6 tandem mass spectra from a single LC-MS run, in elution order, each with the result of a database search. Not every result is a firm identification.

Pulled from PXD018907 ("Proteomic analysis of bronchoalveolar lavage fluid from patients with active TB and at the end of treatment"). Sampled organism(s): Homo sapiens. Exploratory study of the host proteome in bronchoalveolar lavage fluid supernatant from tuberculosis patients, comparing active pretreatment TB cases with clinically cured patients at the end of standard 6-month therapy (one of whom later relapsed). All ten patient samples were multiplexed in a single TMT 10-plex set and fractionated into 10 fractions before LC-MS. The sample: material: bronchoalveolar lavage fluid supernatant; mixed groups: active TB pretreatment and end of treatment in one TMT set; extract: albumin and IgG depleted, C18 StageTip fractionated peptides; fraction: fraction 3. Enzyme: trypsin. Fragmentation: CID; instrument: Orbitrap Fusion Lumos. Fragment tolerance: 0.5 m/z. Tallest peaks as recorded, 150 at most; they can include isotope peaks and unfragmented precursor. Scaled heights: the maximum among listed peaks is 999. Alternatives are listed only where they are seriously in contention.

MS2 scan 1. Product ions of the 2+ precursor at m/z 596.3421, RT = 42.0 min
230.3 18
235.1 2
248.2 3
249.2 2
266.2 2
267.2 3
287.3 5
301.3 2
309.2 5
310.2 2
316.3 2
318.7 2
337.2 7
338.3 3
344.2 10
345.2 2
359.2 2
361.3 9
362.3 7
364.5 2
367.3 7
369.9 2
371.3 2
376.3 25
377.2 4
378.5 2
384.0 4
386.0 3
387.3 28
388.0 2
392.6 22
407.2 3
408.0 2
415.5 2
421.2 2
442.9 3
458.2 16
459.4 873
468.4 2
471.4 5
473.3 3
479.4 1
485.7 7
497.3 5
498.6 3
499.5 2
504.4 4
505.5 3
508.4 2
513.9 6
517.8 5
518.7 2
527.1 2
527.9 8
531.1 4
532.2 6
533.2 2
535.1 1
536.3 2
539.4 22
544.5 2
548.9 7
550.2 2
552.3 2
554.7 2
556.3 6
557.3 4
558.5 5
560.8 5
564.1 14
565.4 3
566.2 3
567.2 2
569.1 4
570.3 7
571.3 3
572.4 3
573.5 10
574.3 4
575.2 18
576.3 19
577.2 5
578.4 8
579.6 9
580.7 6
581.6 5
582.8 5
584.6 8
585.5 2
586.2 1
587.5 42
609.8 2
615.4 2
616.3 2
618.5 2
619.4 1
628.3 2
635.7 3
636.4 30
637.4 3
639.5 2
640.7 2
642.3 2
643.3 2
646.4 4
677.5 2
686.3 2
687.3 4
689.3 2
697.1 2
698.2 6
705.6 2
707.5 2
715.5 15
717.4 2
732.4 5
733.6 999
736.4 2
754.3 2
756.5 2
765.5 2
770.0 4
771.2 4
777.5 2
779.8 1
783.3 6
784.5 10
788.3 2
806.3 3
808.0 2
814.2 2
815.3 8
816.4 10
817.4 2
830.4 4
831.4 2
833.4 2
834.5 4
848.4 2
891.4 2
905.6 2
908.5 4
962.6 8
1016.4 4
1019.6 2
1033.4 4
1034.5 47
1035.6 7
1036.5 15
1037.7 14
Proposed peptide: [TMT6plex]-GGDPPYK[TMT6plex] (prob. 99%)
Calculated monoisotopic mass: 1190.6701 Da; Error: -0.4 ppm; Species: Homo sapiens
Fragment matches:
| m/z | ion |
|---|---|
| 733.6 | y4+ |
| 459.4 | b3+ |
| 587.5 | parent-H2O++ |
| 636.4 | y3+ |
| 376.3 | y1+ |
| 539.4 | y2+ |
| 377.2 | y1+ iso1 |
| 637.4 | y3+ iso1 |

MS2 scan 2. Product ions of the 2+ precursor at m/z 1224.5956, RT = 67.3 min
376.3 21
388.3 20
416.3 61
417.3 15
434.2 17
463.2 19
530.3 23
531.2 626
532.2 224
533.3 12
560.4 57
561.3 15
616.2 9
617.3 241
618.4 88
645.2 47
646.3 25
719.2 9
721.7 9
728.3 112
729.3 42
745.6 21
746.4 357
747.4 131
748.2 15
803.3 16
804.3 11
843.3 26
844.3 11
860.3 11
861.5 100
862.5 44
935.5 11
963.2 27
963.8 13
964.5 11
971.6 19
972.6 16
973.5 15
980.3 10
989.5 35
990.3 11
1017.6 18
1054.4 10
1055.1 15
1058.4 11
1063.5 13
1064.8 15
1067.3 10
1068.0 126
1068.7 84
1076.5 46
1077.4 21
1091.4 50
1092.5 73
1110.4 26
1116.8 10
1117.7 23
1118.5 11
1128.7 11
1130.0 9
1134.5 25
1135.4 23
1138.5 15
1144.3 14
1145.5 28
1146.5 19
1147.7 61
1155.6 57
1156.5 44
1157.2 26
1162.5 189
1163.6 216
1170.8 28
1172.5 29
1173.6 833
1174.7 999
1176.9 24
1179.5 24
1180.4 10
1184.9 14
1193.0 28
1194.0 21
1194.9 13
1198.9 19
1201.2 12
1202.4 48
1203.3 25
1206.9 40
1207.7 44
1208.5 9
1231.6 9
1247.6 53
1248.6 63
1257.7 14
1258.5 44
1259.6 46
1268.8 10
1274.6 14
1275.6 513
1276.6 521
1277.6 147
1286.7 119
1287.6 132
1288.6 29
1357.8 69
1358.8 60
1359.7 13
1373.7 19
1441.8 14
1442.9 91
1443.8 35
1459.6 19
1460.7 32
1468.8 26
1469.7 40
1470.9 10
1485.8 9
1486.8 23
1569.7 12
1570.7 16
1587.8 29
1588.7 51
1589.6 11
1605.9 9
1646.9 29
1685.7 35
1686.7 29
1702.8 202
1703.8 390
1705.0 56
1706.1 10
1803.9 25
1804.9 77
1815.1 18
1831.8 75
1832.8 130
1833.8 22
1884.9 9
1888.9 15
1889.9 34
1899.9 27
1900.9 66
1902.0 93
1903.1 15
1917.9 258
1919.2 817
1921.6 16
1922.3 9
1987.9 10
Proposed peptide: [TMT6plex]-WN[Deamidated]NTGC[Carbamidomethyl]QALPSQDEGPSK[TMT6plex] (prob. 70%) / [TMT6plex]-WNNTGC[Carbamidomethyl]Q[Deamidated]ALPSQDEGPSK[TMT6plex] (prob. 20%) / [TMT6plex]-WNN[Deamidated]TGC[Carbamidomethyl]QALPSQDEGPSK[TMT6plex] (prob. 5%)
Same sequence; the site is what is uncertain.
Species: Homo sapiens
Fragment matches, assuming the first:
| m/z | ion |
|---|---|
| 1173.6 | y9+ |
| 531.2 | b2+ |
| 1275.6 | b9+ |
| 746.4 | y5+ |
| 1917.9 | y16+ |
| 617.3 | a3+ or y4+ |
| 532.2 | b2+ iso1 |
| 1702.8 | y14+ or b13+ |
| 1162.5 | b8+ |
| 747.4 | y5+ iso1 |
| 1286.7 | y10+ |
| 728.3 | b4-H2O+ |
| 861.5 | y6+ |
| 1902.0 | y16-NH3+ iso1 |
| 1831.8 | b14+ |
| 1357.8 | y11+ |
| 1900.9 | y16-NH3+ |
| 416.3 | b1+ |
| 1358.8 | y11+ iso1 |
| 560.4 | y3+ |
| 1155.6 | y9-H2O+ |
| 1247.6 | a9+ |
| 1091.4 | b7+ |
| 645.2 | b3+ |
| 1076.5 | y8+ |
| 1258.5 | b9-NH3+ |
| 862.5 | y6+ iso1 |
| 989.5 | y7+ |
| 1587.8 | b12+ |
| 1145.5 | b8-NH3+ |
| 1899.9 | y16-H2O+ |
| 1468.8 | y12-NH3+ |
| 646.3 | b3+ iso1 |
| 1803.9 | y15+ |
| 1134.5 | a8+ |
| 376.3 | y1+ |
| 1077.4 | y8+ iso1 |
| 388.3 | a1+ |
| 1146.5 | b8-NH3+ iso1 |
| 561.3 | y3+ iso1 |
| 417.3 | b1+ iso1 |

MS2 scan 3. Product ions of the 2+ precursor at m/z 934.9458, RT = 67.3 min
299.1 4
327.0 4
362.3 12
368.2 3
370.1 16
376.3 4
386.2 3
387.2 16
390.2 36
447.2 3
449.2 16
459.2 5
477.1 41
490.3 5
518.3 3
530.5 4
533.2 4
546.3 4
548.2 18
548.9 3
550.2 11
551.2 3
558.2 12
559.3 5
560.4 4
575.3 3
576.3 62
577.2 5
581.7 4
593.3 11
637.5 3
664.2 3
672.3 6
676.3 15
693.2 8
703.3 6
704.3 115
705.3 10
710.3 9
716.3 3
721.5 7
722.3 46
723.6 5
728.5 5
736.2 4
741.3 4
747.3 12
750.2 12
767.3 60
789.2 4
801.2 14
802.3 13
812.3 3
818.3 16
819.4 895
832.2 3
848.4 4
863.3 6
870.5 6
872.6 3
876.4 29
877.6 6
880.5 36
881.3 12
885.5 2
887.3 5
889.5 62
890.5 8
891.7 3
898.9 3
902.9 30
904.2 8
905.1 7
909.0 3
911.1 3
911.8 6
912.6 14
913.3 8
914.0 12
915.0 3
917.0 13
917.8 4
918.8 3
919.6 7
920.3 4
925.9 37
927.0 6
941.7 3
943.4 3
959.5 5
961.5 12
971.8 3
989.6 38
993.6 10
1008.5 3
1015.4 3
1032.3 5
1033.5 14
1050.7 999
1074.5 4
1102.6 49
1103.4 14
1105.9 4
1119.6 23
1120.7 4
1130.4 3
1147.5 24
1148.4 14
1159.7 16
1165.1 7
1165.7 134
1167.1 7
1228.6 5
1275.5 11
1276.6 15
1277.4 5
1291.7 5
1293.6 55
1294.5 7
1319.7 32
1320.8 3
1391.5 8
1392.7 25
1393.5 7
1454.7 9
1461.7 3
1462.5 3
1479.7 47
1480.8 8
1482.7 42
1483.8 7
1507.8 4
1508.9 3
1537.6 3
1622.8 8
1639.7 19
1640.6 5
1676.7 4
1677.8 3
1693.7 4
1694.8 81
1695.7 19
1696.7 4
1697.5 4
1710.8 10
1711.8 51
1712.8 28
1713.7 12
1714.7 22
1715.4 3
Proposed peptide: [TMT6plex]-C[Carbamidomethyl]SVQN[Deamidated]GLLGC[Carbamidomethyl]YPDR (prob. 99%)
Calculated monoisotopic mass: 1867.8760 Da; Error: +0.6 ppm; Species: Homo sapiens
Fragment matches:
| m/z | ion |
|---|---|
| 1050.7 | y9+ |
| 819.4 | b5+ |
| 1165.7 | y10+ |
| 704.3 | b4+ |
| 1694.8 | b13+ |
| 576.3 | b3+ |
| 767.3 | y6+ |
| 1293.6 | y11+ |
| 1102.6 | b8+ |
| 1479.7 | y13+ |
| 1482.7 | b11+ |
| 477.1 | b2+ |
| 989.6 | b7+ |
| 925.9 | parent-H2O++ |
| 390.2 | b1+ |
| 880.5 | y7+ |
| 1319.7 | b10+ |
| 876.4 | b6+ |
| 1392.7 | y12+ |
| 1147.5 | y10-H2O+ |
| 1695.7 | b13+ iso1 |
| 1103.4 | b8+ iso1 |
| 1148.4 | y10-H2O+ iso1 |
| 881.3 | y7+ iso1 |
| 705.3 | b4+ iso1 |
| 1480.8 | y13+ iso1 |
| 1483.8 | b11+ iso1 |
| 1294.5 | y11+ iso1 |
| 1393.5 | y12+ iso1 |
| 577.2 | b3+ iso1 |
| 1320.8 | b10+ iso1 |

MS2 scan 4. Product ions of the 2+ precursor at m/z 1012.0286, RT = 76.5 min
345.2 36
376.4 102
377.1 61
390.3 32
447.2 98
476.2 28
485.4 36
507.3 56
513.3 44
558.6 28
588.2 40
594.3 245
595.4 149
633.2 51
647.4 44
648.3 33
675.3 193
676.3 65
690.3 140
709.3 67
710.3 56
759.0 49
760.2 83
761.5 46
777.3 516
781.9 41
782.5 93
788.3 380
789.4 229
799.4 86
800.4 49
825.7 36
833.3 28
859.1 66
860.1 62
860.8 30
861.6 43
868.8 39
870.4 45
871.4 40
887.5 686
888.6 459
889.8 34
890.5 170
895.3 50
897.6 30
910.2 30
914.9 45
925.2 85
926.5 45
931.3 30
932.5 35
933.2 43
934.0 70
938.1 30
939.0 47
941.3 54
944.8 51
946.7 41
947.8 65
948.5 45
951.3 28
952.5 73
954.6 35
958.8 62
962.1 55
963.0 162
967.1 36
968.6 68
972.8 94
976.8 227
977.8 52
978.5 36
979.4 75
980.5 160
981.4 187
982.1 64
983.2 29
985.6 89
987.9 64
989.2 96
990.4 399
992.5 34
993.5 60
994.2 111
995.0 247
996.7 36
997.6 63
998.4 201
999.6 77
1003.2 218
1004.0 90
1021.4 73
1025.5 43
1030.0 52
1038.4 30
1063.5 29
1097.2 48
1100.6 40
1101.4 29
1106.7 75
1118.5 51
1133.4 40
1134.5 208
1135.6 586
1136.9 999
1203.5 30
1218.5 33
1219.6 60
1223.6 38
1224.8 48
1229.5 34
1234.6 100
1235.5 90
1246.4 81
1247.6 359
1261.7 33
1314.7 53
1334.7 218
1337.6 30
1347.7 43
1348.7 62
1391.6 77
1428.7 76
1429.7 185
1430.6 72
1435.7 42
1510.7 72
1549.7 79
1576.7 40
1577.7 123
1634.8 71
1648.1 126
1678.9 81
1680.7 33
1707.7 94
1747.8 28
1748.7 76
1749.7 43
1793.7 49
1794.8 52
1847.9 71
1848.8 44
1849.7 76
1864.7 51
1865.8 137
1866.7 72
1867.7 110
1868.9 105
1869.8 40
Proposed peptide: [TMT6plex]-DSNELVPLSEDSMK[TMT6plex] via the M+1 peak (prob. 98%)
Calculated monoisotopic mass: 2021.0393 Da; Species: Homo sapiens
Fragment matches:
| m/z | ion |
|---|---|
| 887.5 | b6+ |
| 1135.6 | y8+ |
| 888.6 | b6+ iso1 |
| 788.3 | b5+ |
| 594.3 | y3+ |
| 789.4 | b5+ iso1 |
| 675.3 | b4+ |
| 376.4 | y1+ |
| 1234.6 | y9+ |
| 1235.5 | y9+ iso1 |
| 1428.7 | b11+ |
| 709.3 | y4+ |
| 676.3 | b4+ iso1 |
| 507.3 | y2+ |
| 1118.5 | y8-NH3+ |
| 870.4 | b6-NH3+ |
| 647.4 | a4+ |
| 1347.7 | y10+ |
| 345.2 | b1+ |

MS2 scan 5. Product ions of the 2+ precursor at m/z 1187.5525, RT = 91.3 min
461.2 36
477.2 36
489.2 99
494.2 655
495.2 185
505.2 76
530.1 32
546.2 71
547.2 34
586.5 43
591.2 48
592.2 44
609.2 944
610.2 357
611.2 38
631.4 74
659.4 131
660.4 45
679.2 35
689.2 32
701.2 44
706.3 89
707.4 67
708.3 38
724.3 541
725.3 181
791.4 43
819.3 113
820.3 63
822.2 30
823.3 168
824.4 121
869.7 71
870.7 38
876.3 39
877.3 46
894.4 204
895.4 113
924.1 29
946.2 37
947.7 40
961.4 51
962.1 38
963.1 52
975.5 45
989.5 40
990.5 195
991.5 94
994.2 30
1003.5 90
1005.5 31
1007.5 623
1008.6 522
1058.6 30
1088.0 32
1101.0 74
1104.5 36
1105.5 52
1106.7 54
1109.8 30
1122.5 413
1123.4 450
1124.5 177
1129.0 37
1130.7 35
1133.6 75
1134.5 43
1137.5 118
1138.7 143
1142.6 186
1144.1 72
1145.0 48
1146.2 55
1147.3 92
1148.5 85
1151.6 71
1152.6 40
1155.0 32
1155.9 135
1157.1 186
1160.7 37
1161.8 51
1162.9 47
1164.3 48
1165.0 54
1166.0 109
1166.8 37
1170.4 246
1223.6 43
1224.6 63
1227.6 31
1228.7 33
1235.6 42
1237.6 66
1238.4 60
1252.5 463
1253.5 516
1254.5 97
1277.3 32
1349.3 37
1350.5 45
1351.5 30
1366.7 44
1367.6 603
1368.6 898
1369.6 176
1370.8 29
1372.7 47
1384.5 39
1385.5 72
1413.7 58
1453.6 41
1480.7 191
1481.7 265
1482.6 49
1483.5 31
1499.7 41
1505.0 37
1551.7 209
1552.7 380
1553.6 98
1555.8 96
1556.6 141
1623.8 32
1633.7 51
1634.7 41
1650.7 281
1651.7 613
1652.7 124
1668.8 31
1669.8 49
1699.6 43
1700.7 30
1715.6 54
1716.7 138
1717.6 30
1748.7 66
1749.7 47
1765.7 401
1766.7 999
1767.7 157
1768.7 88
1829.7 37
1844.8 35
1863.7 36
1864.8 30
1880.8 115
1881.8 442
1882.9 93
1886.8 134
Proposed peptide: [TMT6plex]-VC[Carbamidomethyl]GLC[Carbamidomethyl]GNFDDIAVN[Deamidated]DFATR (prob. 99%)
Calculated monoisotopic mass: 2373.0932 Da; Error: -1.2 ppm; Species: Homo sapiens
Fragment matches:
| m/z | ion |
|---|---|
| 609.2 | y5+ |
| 494.2 | y4+ |
| 1007.5 | y9+ |
| 1367.6 | b10+ |
| 724.3 | y6+ |
| 1252.5 | b9+ |
| 1122.5 | y10+ |
| 1765.7 | b14+ |
| 610.2 | y5+ iso1 |
| 1650.7 | b13+ |
| 1481.7 | y13-NH3+ |
| 1551.7 | b12+ |
| 894.4 | y8+ |
| 990.5 | b7+ |
| 1480.7 | b11+ |
| 495.2 | y4+ iso1 |
| 725.3 | y6+ iso1 |
| 823.3 | y7+ |
| 659.4 | b4+ |
| 1137.5 | b8+ |
| 1880.8 | b15+ |
| 895.4 | y8+ iso1 |
| 819.3 | b5+ |
| 489.2 | b2+ |
| 1555.8 | y14+ |
| 991.5 | b7+ iso1 |
| 706.3 | y6-H2O+ |
| 631.4 | a4+ |
| 1748.7 | b14-NH3+ |
| 1237.6 | y11+ |
| 820.3 | b5+ iso1 |
| 1238.4 | y11+ iso1 |
| 1715.6 | y15+ |
| 1105.5 | y10-NH3+ |
| 1633.7 | b13-NH3+ |
| 1482.6 | y13-NH3+ iso1 |
| 1749.7 | b14-NH3+ iso1 |
| 660.4 | b4+ iso1 |
| 1350.5 | b10-NH3+ |
| 1366.7 | y12-H2O+ |
| 791.4 | a5+ |
| 1235.6 | b9-NH3+ |
| 1634.7 | b13-NH3+ iso1 |
| 989.5 | y9-H2O+ |
| 1384.5 | y12+ |
| 477.2 | y4-NH3+ |
| 461.2 | a2+ |
| 1863.7 | b15-NH3+ |
| 1104.5 | y10-H2O+ |
| 1351.5 | b10-NH3+ iso1 |
| 1864.8 | b15-NH3+ iso1 |

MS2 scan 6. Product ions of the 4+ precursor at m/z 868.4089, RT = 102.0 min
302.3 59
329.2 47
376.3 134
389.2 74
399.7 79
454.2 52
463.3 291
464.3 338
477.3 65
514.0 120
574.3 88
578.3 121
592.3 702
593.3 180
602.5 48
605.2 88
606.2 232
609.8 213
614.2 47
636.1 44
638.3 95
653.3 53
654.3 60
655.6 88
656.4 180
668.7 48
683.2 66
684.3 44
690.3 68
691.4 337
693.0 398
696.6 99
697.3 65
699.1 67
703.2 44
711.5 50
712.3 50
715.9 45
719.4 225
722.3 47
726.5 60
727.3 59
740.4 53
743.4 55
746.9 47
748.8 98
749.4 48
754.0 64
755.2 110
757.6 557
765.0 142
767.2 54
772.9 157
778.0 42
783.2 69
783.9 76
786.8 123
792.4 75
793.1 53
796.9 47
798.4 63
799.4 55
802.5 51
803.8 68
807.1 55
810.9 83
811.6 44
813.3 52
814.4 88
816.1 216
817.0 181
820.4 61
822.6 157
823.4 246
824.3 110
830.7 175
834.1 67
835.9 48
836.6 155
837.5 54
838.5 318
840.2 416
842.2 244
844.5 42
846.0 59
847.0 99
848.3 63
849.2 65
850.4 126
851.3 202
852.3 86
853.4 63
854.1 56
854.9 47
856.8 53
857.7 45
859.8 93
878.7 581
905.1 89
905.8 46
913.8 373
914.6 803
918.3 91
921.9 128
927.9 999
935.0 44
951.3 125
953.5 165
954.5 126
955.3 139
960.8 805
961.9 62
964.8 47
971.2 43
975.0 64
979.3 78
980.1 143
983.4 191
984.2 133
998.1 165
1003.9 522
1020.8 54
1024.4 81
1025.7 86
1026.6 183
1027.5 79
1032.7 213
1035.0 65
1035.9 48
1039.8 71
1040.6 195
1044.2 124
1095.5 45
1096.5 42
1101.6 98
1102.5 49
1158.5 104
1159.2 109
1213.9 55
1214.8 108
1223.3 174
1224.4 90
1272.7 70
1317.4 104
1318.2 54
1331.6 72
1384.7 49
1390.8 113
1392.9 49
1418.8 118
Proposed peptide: [TMT6plex]-SHC[Carbamidomethyl]IAEVENDEMPADLPSLAADFVESK[TMT6plex] and a calcium ion in place of two protons (+37.947 Da), position not fixed by the fragments (prob. 90%)
Species: Homo sapiens
Fragment matches:
| m/z | ion |
|---|---|
| 592.3 | y3+ |
| 757.6 | b11++ |
| 693.0 | b10++ |
| 913.8 | y15++ |
| 464.3 | b6++ |
| 691.4 | y4+ |
| 838.5 | y5+ |
| 463.3 | y2+ |
| 983.4 | b15++ |
| 1026.6 | b7+ |
| 593.3 | y3+ iso1 |
| 1223.3 | y20++ |
| 953.5 | y6+ |
| 376.3 | y1+ |
| 954.5 | y6+ iso1 |
| 1044.2 | y17++ |
| 578.3 | b8++ |
| 514.0 | b7++ |
| 1390.8 | b23++ |
| 1317.4 | b22++ |
| 1158.5 | y19++ |
| 1101.6 | y18++ |
| 574.3 | y3-H2O+ |
| 1024.4 | y7+ |
| 1027.5 | b7+ iso1 |
| 1272.7 | y21++ |
| 798.4 | b5+ |
| 454.2 | b2+ |
| 1384.7 | b10+ |
| 1095.5 | y8+ |